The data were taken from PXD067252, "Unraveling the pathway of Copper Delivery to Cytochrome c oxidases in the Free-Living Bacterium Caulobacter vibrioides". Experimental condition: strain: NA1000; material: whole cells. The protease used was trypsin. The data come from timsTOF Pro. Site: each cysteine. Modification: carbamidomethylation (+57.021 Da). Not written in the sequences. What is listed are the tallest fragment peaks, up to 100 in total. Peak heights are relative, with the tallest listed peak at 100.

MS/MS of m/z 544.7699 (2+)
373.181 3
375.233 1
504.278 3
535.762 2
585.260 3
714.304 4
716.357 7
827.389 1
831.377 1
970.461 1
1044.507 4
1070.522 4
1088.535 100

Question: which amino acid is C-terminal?
R (arginine).

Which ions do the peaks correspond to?
375.233 y3 +ISR, 504.278 y4 +E, 716.357 y6 +PD, 831.377 y7 +D, 373.181 b3 +TRD, 585.260 b5 +PD, 714.304 b6 +E, 827.389 b7 +I, 970.461 y8-NH3, 535.762 parent-H2O²⁺, 1088.535 parent

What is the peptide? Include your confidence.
{"TRDPDEISR": "99%"}

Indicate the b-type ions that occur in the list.
b3, b5, b6 and b7.

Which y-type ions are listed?
y3, y4, y6 and y7.

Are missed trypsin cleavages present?
The chain stayed uncut after R2, which makes 1.